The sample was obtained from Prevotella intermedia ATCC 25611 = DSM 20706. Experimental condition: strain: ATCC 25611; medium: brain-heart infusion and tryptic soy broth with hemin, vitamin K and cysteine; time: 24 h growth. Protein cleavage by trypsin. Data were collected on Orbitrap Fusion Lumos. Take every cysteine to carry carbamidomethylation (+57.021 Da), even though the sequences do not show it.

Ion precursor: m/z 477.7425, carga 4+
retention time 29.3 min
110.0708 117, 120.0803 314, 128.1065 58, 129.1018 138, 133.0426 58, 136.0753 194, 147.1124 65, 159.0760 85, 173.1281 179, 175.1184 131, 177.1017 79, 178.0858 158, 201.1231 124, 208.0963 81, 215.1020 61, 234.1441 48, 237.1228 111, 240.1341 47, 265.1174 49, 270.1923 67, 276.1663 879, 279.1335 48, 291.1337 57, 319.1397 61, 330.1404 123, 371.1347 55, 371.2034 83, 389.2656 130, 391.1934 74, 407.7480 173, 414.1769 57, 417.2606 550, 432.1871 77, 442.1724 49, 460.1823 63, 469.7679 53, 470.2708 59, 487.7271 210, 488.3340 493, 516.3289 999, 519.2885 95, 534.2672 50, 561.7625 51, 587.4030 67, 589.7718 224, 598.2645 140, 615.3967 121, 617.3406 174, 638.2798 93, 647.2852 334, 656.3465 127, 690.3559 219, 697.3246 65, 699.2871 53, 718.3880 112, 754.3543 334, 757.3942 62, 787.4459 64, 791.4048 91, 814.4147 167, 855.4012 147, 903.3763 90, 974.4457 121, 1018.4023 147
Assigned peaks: 175.12 (y1 +R) | 276.17 (y2 +T) | 391.19 (y3 +D) | 519.29 (y4 +K) | 656.35 (y5 +H) | 757.39 (y6 +T) | 814.41 (y7 +G) | 974.45 (y8 +C) | 487.73 (y8 2+) | 589.77 (y10 2+ +GF) | 647.29 (y11 2+ +D) | 270.19 (b2 +RL) | 417.26 (b3 +F) | 516.33 (b4 +V) | 615.40 (b5 +V) | 787.45 (b7 +DG) | 638.28 (y11-H2O 2+) | 389.27 (a3) | 488.33 (a4) | 587.40 (a5) | 159.08 (int(GT)) | 215.10 (int(VD)) | 110.07 (H immonium) | 120.08 (F immonium) | 133.04 (C(cam) immonium)
Match: RLFVVDGFCGTHKDTR, 99%
Modifications: only the fixed ones | Matched intensity: 59% | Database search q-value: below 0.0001 | Measured neutral mass: 1906.941 Da | Order taken from the database: R1-L2